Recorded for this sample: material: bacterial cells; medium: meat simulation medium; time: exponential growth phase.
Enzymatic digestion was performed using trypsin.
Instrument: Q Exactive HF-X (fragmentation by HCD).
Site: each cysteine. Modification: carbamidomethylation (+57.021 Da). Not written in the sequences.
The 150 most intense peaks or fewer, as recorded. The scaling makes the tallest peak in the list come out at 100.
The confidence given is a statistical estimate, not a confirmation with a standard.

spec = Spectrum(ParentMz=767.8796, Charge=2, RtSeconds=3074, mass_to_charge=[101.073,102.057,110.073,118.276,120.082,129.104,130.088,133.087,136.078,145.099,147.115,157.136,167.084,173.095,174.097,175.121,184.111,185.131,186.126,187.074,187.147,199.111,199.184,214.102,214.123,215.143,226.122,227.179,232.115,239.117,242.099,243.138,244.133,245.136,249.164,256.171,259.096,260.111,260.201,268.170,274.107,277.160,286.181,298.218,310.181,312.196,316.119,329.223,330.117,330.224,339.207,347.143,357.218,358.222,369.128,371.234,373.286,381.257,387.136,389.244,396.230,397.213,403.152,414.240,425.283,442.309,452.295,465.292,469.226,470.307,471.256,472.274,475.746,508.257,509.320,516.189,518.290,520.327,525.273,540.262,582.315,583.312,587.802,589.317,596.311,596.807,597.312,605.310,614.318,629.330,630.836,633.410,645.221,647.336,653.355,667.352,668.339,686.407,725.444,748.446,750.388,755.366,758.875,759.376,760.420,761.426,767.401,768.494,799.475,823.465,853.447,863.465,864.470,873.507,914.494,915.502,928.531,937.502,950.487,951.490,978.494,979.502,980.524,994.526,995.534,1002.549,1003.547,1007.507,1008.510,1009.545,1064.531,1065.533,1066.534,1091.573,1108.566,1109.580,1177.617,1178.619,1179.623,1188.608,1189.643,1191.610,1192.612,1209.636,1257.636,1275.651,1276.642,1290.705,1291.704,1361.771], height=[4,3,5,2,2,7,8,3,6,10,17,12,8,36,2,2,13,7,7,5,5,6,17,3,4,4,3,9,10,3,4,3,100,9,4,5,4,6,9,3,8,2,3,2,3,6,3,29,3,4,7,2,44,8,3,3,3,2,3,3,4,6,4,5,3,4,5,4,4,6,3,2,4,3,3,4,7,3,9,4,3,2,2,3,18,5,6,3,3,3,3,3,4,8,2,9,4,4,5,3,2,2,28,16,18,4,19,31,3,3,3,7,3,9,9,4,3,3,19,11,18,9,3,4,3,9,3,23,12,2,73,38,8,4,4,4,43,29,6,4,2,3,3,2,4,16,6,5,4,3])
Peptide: QMSGEEILEEEIK (confidence 0.99)
Mods: none; Theoretical neutral mass: 1533.7232 Da; Mass error: +13.9 ppm; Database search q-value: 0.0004; Stretches of unproven order: Q1-M2, G4-E5
Peak annotations:
101.073 a(1)
102.057 Imm-E
129.104 y(1)-H2O
130.088 y(1)-NH3
147.115 y(1)
232.115 a(2)
242.099 b(2)-H2O
260.111 b(2)
260.201 y(2)
330.117 b(3)-NH3
347.143 b(3)
371.234 y(3)-H2O
387.136 b(4)-NH3
389.244 y(3)
518.290 y(4)
629.330 y(5)-H2O
647.336 y(5)
758.875 p-H2O(2+)
759.376 p-H2O(2+) iso1
760.420 y(6)
761.426 y(6) iso1
873.507 y(7)
1002.549 y(8)
1003.547 y(8) iso1
1188.608 y(10)
1257.636 y(11)-H2O
1275.651 y(11)